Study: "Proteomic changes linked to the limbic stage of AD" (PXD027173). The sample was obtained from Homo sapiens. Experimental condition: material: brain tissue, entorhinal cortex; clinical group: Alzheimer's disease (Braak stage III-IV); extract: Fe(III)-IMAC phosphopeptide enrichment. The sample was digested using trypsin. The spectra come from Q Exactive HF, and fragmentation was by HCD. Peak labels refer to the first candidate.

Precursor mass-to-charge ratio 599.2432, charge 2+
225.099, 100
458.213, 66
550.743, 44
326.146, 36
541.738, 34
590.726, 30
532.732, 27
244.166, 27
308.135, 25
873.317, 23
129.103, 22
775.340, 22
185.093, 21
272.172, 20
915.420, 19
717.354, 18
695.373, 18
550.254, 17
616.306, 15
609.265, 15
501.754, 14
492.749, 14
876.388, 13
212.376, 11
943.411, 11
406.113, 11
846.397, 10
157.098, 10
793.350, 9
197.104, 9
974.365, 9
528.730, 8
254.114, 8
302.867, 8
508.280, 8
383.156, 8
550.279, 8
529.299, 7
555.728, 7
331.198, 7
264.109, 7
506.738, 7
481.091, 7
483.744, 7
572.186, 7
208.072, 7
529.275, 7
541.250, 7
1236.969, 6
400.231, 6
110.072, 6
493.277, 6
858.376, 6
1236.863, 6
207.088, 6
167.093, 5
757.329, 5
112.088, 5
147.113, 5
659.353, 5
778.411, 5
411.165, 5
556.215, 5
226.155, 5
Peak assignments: 272.172 y2 | 400.231 y3 | 529.275 y4 | 616.306 y5 | 717.354 y6 | 846.397 y7 | 555.728 y9^2 | 185.093 b2 | 915.420 y8-98 | 458.213 y8-98^2 | 506.738 y9-98^2 | 254.114 b3-98 | 383.156 b4-98 | 157.098 a2 | 550.254 parent-98^2 | 590.726 parent-17^2 | 112.088 imm. R-17
Candidates: {"SPS(ph)ETSEQPR": "99%"}
Mods: phosphorylation on S3; Monoisotopic mass: 1196.4711 Da; Precursor mass error: +0.7 ppm; Intensity explained: 29%; Bond coverage: 8 of 9; Organism: Homo sapiens; Order not fixed by the main ion series: P9-R10